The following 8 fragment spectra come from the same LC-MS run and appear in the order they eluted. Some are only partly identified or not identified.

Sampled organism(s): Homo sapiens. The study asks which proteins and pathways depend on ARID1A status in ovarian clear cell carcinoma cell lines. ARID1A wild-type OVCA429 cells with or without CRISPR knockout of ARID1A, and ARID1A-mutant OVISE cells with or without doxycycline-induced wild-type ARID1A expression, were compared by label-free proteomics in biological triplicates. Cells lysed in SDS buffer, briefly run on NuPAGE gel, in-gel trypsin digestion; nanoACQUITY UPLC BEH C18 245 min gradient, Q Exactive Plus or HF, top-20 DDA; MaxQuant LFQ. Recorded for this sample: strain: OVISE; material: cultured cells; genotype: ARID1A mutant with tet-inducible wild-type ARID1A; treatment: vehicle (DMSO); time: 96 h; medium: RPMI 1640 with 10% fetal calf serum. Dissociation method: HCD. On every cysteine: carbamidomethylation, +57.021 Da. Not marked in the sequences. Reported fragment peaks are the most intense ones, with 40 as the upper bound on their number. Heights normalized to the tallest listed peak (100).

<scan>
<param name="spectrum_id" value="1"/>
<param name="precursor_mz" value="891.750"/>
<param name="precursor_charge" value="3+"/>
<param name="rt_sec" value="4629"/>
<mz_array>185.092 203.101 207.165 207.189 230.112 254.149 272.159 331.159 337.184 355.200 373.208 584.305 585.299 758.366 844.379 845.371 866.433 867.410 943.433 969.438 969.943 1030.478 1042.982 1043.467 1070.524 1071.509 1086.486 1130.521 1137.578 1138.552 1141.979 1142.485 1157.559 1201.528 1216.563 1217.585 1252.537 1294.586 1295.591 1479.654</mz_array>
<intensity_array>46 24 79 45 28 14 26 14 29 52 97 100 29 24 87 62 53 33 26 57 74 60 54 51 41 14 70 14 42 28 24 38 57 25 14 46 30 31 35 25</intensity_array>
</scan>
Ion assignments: 254.149 [b3-H2O+], 272.159 [b3+], 331.159 [TTQ internal], 355.200 [b4-H2O+], 373.208 [b4+], 584.305 [y5+], 866.433 [y8+], 969.438 [y19++], 969.943 [y19++ 13C], 1042.982 [y20++], 1070.524 [y10+], 1086.486 [y21++], 1157.559 [y11+]
Candidates, best first:
#1 AVTTQSFGSNAEGQHSGFGPQPNPEK with an M+1 precursor (fairly high)
Bond coverage: 9 of 25; Taxon: Homo sapiens; Precursor neutral mass: 2672.228 Da (M+1 peak)

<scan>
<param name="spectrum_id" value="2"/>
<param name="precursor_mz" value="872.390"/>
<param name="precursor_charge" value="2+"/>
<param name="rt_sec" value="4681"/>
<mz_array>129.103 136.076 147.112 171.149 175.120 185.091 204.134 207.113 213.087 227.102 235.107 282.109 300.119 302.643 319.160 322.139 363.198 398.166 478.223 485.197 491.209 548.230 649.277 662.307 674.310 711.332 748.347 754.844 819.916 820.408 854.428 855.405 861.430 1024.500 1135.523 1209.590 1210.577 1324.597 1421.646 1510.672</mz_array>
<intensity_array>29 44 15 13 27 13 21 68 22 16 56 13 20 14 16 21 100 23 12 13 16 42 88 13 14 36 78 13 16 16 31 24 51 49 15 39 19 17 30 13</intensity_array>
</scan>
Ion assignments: 129.103 [y1-H2O+], 136.076 [Imm-Y], 147.112 [y1+], 185.091 [SP internal], 204.134 [y2+], 207.113 [a2+], 213.087 [PD internal], 235.107 [b2+], 282.109 [SPD-H2O internal], 300.119 [SPD internal], 319.160 [y3+], 322.139 [b3+], 398.166 [PDGQ internal], 491.209 [y5+], 548.230 [y6+], 649.277 [y7+], 674.310 [PDGQYI internal], 711.332 [y14++], 748.347 [y8+], 754.844 [y15++], 861.430 [y9+], 1024.500 [y10+], 1135.523 [y11-NH3+], 1324.597 [y13+], 1421.646 [y14+]
Candidates, best first:
#1 AYSPDGQYIVTGGDDGK with an M+1 precursor (fairly high)
Bond coverage: 12 of 16; Taxon: Homo sapiens; Precursor neutral mass: 1742.765 Da (M+1 peak)

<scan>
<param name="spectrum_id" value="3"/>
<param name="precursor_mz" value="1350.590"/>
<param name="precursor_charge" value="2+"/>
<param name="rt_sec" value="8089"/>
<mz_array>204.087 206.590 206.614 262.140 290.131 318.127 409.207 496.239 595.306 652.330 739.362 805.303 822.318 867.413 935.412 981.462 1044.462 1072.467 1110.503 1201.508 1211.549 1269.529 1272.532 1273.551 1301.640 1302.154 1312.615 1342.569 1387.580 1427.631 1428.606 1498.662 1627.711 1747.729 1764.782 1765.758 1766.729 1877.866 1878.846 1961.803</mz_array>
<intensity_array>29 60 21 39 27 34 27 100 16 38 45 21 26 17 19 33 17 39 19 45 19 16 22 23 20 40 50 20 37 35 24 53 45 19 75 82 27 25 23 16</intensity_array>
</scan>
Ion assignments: 262.140 [y2+], 290.131 [a2+], 318.127 [b2+], 409.207 [y3+], 496.239 [y4+], 595.306 [y5+], 652.330 [y6+], 739.362 [y7+], 805.303 [b6-NH3+], 822.318 [b6+], 867.413 [y8+], 935.412 [b7+], 981.462 [y9+], 1072.467 [b8+], 1110.503 [y10+], 1201.508 [b9+], 1211.549 [y11+], 1272.532 [b10+], 1312.615 [y12+], 1387.580 [b11+], 1427.631 [y13+], 1498.662 [y14+], 1627.711 [y15+], 1747.729 [y16-NH3+], 1764.782 [y16+], 1877.866 [y17+]
Candidates, best first:
#1 MWFDNQIHEADTTENQSGVSFDK with an M+1 precursor (fairly high)
Bond coverage: 17 of 22; Taxon: Homo sapiens; Precursor neutral mass: 2699.165 Da (M+1 peak)

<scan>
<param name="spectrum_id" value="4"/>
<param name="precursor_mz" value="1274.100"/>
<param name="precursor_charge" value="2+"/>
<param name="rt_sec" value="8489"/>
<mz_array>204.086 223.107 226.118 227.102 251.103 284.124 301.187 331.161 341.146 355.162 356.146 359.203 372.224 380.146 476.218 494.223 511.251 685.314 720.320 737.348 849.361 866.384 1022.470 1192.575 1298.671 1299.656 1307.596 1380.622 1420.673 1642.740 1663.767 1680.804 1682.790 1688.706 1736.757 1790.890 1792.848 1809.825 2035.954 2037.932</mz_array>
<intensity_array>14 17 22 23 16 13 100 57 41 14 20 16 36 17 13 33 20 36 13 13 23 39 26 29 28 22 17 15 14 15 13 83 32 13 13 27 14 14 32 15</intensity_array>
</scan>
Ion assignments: 226.118 [APG internal], 227.102 [PE internal], 284.124 [GPE internal], 301.187 [y3+], 341.146 [PEN internal], 356.146 [PEE internal], 372.224 [y4+], 494.223 [b5-NH3+], 511.251 [b5+], 720.320 [b7-NH3+], 737.348 [b7+], 849.361 [b8-NH3+], 866.384 [b8+], 1022.470 [y9+], 1192.575 [y11+], 1307.596 [y12+], 1420.673 [y13+], 1663.767 [y15-NH3+], 1680.804 [y15+], 1792.848 [y16-NH3+], 1809.825 [y16+], 2035.954 [y18+]
Candidates, best first:
#1 LGPENPEEPYLDGINYNCVAPGK with an M+1 precursor (fairly high)
Bond coverage: 9 of 22; Taxon: Homo sapiens; Precursor neutral mass: 2546.185 Da (M+1 peak)

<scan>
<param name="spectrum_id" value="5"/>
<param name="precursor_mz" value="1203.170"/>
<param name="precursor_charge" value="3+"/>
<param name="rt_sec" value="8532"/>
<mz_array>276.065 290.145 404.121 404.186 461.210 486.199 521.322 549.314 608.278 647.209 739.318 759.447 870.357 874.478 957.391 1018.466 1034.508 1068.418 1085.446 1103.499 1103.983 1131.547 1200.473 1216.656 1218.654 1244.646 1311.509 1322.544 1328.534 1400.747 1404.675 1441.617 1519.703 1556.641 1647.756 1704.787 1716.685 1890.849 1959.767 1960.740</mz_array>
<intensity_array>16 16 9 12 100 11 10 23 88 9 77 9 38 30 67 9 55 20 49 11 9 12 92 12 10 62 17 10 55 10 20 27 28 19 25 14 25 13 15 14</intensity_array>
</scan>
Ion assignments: 276.065 [DC internal], 290.145 [y2+], 404.121 [CDQ internal], 404.186 [y3+], 461.210 [y4+], 486.199 [PLDC internal], 521.322 [a5+], 549.314 [b5+], 608.278 [y5+], 739.318 [y6+], 759.447 [b7+], 870.357 [y7+], 874.478 [b8+], 957.391 [y8+], 1034.508 [b9+], 1068.418 [y9-NH3+], 1085.446 [y9+], 1200.473 [y10+], 1216.656 [a11+], 1244.646 [b11+], 1311.509 [y11-NH3+], 1328.534 [y11+], 1404.675 [b12+], 1441.617 [y12+], 1519.703 [b13+], 1556.641 [y13+], 1647.756 [b14+], 1704.787 [b15+], 1716.685 [y14+], 1890.849 [b17+], 1959.767 [y17+]
Candidates, best first:
#1 LLANHPLDCPICDQGGECDLQDQSMMFGNDR with an M+1 precursor (fairly high)
Bond coverage: 22 of 30; Taxon: Homo sapiens; Precursor neutral mass: 3606.488 Da (M+1 peak)

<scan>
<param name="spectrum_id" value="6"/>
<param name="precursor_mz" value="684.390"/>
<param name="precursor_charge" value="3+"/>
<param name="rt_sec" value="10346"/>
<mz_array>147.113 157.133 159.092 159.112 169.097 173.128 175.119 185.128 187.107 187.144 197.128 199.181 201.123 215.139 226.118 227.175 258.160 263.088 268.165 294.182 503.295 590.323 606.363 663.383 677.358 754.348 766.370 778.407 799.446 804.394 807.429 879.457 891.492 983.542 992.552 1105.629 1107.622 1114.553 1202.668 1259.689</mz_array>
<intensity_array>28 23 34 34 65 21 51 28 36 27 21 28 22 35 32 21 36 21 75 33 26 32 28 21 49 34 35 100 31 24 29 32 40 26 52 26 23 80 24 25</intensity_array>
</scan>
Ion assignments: 157.133 [AL-CO internal], 159.112 [a2+], 169.097 [b2-H2O+], 173.128 [VT-CO internal], 175.119 [y1+], 185.128 [AL internal], 187.107 [b2+], 187.144 [LT-CO internal], 197.128 [VP internal], 201.123 [VT internal], 215.139 [LT internal], 226.118 [PGA internal], 268.165 [VPA internal], 503.295 [y5+], 590.323 [y6+], 677.358 [y7+], 778.407 [y8+], 799.446 [y17++], 891.492 [y9+], 992.552 [y10+], 1105.629 [y11+], 1202.668 [y12+], 1259.689 [y13+]
Candidates, best first:
#1 SVPAVPGALGPLTITSSAVTGR (high)
Bond coverage: 12 of 21; Taxon: Homo sapiens; Precursor neutral mass: 2050.148 Da

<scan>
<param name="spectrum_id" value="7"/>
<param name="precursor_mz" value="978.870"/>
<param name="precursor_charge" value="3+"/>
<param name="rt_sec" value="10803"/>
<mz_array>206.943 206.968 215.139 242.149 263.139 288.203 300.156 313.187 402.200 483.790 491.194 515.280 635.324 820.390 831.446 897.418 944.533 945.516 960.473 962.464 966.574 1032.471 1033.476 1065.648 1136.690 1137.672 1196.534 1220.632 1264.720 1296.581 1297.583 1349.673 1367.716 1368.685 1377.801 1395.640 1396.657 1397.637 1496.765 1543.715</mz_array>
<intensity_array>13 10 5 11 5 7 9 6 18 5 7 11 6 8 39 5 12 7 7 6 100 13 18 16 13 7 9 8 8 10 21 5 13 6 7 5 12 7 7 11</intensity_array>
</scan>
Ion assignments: 288.203 [y2+], 313.187 [QAI internal], 402.200 [b4+], 483.790 [y9++], 515.280 [b5+], 960.473 [b9+], 966.574 [y9+], 1065.648 [y10+], 1136.690 [y11+], 1264.720 [y12+], 1377.801 [y13+]
Candidates, best first:
#1 TTQAISQETLQNLQLQAVPNSGPIIIR with an M+1 precursor (very low)
#2 TTQAISQETLQN[Deamidated]LQLQAVPNSGPIIIR (very low)
#3 TTQAISQETLQ[Deamidated]NLQLQAVPNSGPIIIR (very low)
#4 TTQAISQETLQNLQ[Deamidated]LQAVPNSGPIIIR (very low)
Taxon: Homo sapiens; Precursor neutral mass: 2933.588 Da (M+1 peak)

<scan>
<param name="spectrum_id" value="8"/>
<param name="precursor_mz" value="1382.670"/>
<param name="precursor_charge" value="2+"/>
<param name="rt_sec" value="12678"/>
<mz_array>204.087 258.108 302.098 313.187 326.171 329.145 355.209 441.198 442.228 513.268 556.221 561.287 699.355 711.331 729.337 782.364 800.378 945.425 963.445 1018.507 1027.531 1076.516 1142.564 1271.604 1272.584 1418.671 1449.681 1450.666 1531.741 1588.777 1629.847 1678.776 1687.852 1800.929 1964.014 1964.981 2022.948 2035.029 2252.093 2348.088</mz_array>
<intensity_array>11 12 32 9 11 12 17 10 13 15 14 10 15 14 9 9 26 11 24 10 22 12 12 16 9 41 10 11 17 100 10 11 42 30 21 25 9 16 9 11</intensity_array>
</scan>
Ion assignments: 258.108 [QE internal], 313.187 [b3+], 329.145 [QEA internal], 355.209 [y3+], 442.228 [b4+], 513.268 [b5+], 699.355 [y6+], 711.331 [b7-H2O+], 729.337 [b7+], 782.364 [b8-H2O+], 800.378 [b8+], 945.425 [b9-H2O+], 963.445 [b9+], 1027.531 [y9+], 1076.516 [b10+], 1142.564 [y10+], 1271.604 [y11+], 1418.671 [y12+], 1531.741 [y13+], 1588.777 [y14+], 1687.852 [y15+], 1800.929 [y16+], 1964.014 [y17+], 2035.029 [y18+]
Candidates, best first:
#1 ALQEASEAYLVGLFEDTNLCAIHAK with an M+1 precursor (fairly high)
Bond coverage: 15 of 24; Precursor neutral mass: 2763.325 Da (M+1 peak)